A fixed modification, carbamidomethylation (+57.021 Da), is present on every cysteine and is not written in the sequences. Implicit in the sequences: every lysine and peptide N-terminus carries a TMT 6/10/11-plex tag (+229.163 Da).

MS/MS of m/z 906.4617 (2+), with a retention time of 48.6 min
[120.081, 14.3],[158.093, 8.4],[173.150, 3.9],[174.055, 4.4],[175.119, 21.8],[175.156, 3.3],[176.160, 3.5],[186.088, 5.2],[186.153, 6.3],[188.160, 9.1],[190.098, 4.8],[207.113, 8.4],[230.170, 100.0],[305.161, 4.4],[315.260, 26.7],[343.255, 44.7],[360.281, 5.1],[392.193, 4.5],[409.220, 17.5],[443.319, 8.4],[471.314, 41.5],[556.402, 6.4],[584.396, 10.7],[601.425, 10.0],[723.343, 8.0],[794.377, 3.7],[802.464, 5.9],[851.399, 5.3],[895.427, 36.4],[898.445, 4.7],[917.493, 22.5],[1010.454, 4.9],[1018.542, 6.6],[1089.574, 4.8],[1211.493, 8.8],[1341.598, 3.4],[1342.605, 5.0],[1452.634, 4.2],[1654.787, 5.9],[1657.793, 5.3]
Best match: LQIW[Dioxidation]DTAGQESFR (90%)
Modified residues: dioxidation on W4 | Molecular formula: C77[13C]4H123N20[15N]O26 | Precursor error: +2.0 ppm | Bonds covered: 9 of 12 | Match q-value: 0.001
Assignments:
[120.081, 14.3] [immonium F],[158.093, 8.4] [y(1)-NH3],[173.150, 3.9] [unknown],[174.055, 4.4] [unknown],[175.119, 21.8] [y(1)],[175.156, 3.3] [unknown],[176.160, 3.5] [unknown],[186.088, 5.2] [int GQ],[186.153, 6.3] [unknown],[188.160, 9.1] [unknown],[190.098, 4.8] [unknown],[207.113, 8.4] [unknown],[230.170, 100.0] [tag ion],[305.161, 4.4] [y(2)-NH3],[315.260, 26.7] [a(1)],[343.255, 44.7] [b(1)],[360.281, 5.1] [unknown],[392.193, 4.5] [y(3)-NH3],[409.220, 17.5] [y(3)],[443.319, 8.4] [a(2)],[471.314, 41.5] [b(2)],[556.402, 6.4] [a(3)],[584.396, 10.7] [b(3)],[601.425, 10.0] [unknown],[723.343, 8.0] [y(6)],[794.377, 3.7] [y(7)],[802.464, 5.9] [b(4)],[851.399, 5.3] [unknown],[895.427, 36.4] [y(8)],[898.445, 4.7] [unknown],[917.493, 22.5] [b(5)],[1010.454, 4.9] [y(9)],[1018.542, 6.6] [b(6)],[1089.574, 4.8] [b(7)],[1211.493, 8.8] [y(10)-NH3],[1341.598, 3.4] [y(11)],[1342.605, 5.0] [y(11)+i],[1452.634, 4.2] [y(12)-NH3],[1654.787, 5.9] [unknown],[1657.793, 5.3] [unknown]

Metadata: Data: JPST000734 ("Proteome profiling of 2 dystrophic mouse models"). Source organism: Mus musculus. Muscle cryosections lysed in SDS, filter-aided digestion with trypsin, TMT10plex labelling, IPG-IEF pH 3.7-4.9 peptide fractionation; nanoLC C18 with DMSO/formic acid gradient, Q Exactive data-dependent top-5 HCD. Experimental condition: strain: C57BL/6 background; material: tibialis anterior muscle; health: mixed: healthy and Duchenne muscular dystrophy models; time: 80 weeks of age; multiplexed genotypes: wild type, mdx, mdx52 (3 mice each); fraction: IEF fraction 38. Peptides were generated by digestion with trypsin. Instrument: Q Exactive (fragmentation by HCD).